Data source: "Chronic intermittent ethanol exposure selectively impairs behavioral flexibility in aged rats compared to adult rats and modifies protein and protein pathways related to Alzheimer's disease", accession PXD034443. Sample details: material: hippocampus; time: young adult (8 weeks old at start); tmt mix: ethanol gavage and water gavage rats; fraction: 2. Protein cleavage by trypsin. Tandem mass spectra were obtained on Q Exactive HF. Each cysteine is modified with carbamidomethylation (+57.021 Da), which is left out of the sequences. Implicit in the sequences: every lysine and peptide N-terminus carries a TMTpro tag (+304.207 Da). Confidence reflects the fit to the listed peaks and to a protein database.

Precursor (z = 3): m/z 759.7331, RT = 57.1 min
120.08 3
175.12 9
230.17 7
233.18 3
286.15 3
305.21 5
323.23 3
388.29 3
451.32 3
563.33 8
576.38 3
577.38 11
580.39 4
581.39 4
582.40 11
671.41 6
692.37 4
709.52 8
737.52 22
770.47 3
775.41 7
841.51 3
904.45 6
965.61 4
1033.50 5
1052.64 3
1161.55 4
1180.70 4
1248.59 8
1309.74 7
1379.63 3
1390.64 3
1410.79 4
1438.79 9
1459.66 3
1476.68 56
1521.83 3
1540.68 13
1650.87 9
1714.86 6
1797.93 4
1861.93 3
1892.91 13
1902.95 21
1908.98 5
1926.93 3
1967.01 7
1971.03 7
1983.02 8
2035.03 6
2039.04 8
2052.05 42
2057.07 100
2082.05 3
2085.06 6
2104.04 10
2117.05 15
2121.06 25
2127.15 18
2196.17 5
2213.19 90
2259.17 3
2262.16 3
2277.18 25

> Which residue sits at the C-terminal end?
It is arginine (R).

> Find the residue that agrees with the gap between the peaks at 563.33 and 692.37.
The spacing comes out at 129.04. That corresponds to glutamate (E), residue mass 129.04.

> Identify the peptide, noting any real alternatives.
KPMSQEEM[Oxidation]EFIQR, probability 99%

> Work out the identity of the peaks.
immonium F: 120.08
y1: 175.12
y2-17: 286.15
whole tag: 305.21
y4: 563.33
y5: 692.37
a1: 709.52
b1: 737.52
y6-64: 775.41
y7-64: 904.45
b3: 965.61
y8-64: 1033.50
b4: 1052.64
y9-64: 1161.55
b5: 1180.70
y10-64: 1248.59
b6: 1309.74
y11-64: 1379.63
a7: 1410.79
b7: 1438.79
y12-64: 1476.68
b8-64: 1521.83
y12: 1540.68
b9-64: 1650.87
b9: 1714.86
b10-64: 1797.93
b10: 1861.93
b12-18: 2085.06
parent: 2277.18

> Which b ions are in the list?
b1, b3, b4, b5, b6, b7, b9 and b10.